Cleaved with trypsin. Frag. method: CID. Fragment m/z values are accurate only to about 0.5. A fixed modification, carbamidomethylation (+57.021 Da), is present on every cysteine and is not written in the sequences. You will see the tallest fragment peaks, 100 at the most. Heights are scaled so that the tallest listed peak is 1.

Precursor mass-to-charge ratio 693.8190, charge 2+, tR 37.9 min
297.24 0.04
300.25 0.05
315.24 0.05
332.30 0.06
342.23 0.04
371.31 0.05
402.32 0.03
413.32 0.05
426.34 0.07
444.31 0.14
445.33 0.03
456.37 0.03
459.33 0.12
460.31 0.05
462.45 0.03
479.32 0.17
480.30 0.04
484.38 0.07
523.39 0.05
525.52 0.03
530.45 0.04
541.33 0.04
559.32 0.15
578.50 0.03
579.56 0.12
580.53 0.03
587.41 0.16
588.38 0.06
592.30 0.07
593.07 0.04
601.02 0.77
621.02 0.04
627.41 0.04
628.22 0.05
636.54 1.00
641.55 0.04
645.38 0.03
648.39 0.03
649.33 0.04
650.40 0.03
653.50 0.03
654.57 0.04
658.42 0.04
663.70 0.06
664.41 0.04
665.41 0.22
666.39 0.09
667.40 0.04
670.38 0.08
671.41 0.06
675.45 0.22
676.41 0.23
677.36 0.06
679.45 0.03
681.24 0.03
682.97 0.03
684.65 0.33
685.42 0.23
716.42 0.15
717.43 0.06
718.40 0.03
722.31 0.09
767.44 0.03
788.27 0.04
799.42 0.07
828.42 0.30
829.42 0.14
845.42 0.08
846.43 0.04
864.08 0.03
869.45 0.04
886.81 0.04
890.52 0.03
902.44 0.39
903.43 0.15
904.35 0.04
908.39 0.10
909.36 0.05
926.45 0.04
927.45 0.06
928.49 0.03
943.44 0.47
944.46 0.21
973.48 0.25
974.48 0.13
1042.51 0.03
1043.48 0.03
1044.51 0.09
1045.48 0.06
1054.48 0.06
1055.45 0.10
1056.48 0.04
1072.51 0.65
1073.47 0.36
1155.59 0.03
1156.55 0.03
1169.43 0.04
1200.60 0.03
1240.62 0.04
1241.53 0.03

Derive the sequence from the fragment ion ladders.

Charge 2+ and m/z 693.8190 put the neutral mass of the precursor at 1385.623 Da.

Beginning at water plus a proton (19.018), read the y ions from the C-terminus:
y(n) 332.30: +313.28 = a gap that this step does not resolve
y(n) 479.32: +147.02 = F
y(n) 665.41: +186.09 = W
y(n) 828.42: +163.01 = Y
y(n) 943.44: +115.02 = D
y(n) 1072.51: +129.07 = E
y(n) 1200.60: +128.09 = K/Q
End of the y ladder to MH+: 186.03 = maybe W, or A + D, or E + G, or S + V; order not shown

From the N-terminus, the b series, with one proton (1.007) as its origin:
b(n) 444.31: +443.30 = a gap that this step does not resolve
b(n) 559.32: +115.01 = D
b(n) 722.31: +162.99 = Y
b(n) 908.39: +186.08 = W
b(n) 1055.45: +147.06 = F
b(n) 1169.43: +113.98 = N
b(n) 1240.62: +71.19 = A
Interval from the last b ion to the full peptide (MH+ less H2O): 128.00 = K/Q

Together the steps give [gap 186.03](K/Q)EDYWFNA(K/Q), with each open stretch written as its mass.

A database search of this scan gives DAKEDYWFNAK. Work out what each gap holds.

186.03 = DA (calculated 186.064)
Peptide mass: 1385.625 Da (calculated).

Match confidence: 0.99
Fragment annotation:
ion	m/z
y10++	636.54
y9++	601.02
y8	1072.51
y7	943.44
y8 M+1	1073.47
p-H2O++	684.65
y6	828.42
y5	665.41
y7 M+1	944.46
y4	479.32
b5	559.32
b4	444.31
y6 M+1	829.42
b7	908.39
b8	1055.45
y5 M+1	666.39
b6	722.31
b4-H2O	426.34
y3	332.30
y8-H2O	1054.48
b7 M+1	909.36
b10	1240.62
b3-H2O	297.24
b9	1169.43
b5-H2O	541.33
b8 M+1	1056.48
y7-NH3	926.45
y4 M+1	480.30
y5-NH3	648.39
y9	1200.60
b10 M+1	1241.53
b4 M+1	445.33